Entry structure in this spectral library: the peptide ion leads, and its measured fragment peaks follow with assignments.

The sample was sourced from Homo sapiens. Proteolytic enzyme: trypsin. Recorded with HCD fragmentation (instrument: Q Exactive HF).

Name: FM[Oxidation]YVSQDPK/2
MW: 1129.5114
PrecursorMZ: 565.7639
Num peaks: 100
147.1130 28 y1
157.0974 4
157.1339 5
158.0935 8
159.0770 11
159.0924 8
172.0725 5
173.1287 23
174.0549 8
175.0883 4
175.1204 24
183.0773 9
183.1133 5
183.1503 7
185.0921 20
185.1658 12
187.0899 4
188.0713 11
198.0885 4
200.1037 15
201.1237 6
203.1006 5
203.1187 16
205.0981 17
212.1043 5
213.1594 4
213.6058 21
214.0863 93
216.0993 8
218.1498 5
226.1558 15 y2-H2O
227.1399 3 y2-NH3
228.1341 5
230.1512 4
231.1137 16 b2-CH4SO
235.1451 10
242.1145 9
244.0933 5
244.1659 100 y2
245.0932 6
246.1806 3
247.1077 3
248.1026 4
248.1614 7
249.1039 4
260.1232 5
263.1392 7
278.0842 4
283.1097 5
288.2031 5
295.1107 33 b2
297.1576 5
302.8406 4
306.1458 20
307.1451 4
313.1873 4
314.0982 5
319.1363 4
320.1456 3
325.1502 6
326.1478 4
331.1243 20 internal-SQD
343.1622 10
344.1577 7
359.1950 4 y3
361.1830 9
366.1819 5
371.1735 9
385.2563 15
394.1778 8 b3-CH4SO
410.1760 4 internal-M[Oxidation]YV
430.1896 4 internal-VSQD
440.1699 4 b3-H2O
443.2220 3
447.2563 5
458.1690 12 b3
460.2444 11
464.1980 3
529.2423 7
533.3134 4
547.2818 6
548.2750 5
574.2802 18 y5
579.2640 3
593.2587 9
597.2892 4
646.3336 11
673.3531 14 y6
676.3125 3
681.3661 15
689.3785 5
745.3669 6
775.3588 4
800.4045 4
823.3732 4
836.4119 22 y7
900.4454 4
917.5045 6
919.4700 12
930.5369 4
Posterior probability: 0.99